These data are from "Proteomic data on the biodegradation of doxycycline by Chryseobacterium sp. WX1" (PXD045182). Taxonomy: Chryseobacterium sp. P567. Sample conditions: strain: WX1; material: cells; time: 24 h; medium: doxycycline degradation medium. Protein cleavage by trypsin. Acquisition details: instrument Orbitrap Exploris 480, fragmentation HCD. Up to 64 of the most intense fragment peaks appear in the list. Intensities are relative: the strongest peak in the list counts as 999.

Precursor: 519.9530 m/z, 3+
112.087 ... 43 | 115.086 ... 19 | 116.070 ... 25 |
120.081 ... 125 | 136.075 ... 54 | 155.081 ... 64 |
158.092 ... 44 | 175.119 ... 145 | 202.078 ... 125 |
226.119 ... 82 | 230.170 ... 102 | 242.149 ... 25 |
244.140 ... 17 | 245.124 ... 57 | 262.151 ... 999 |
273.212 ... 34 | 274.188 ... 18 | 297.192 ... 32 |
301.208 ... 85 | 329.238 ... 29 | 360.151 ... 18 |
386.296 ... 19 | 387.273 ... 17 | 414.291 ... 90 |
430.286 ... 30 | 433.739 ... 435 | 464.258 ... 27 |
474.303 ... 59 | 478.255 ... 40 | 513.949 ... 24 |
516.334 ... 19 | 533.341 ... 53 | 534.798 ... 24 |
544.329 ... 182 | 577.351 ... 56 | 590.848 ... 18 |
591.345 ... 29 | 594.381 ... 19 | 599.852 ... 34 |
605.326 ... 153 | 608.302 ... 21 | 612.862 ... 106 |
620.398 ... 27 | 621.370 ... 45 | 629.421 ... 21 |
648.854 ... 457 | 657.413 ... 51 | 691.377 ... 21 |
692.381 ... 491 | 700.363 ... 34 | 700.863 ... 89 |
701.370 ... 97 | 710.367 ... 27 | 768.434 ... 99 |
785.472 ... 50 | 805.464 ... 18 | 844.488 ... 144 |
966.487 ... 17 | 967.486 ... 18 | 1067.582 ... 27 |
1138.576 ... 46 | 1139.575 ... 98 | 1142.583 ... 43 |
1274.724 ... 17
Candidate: no reliable match
Precursor neutral mass: 1556.837 Da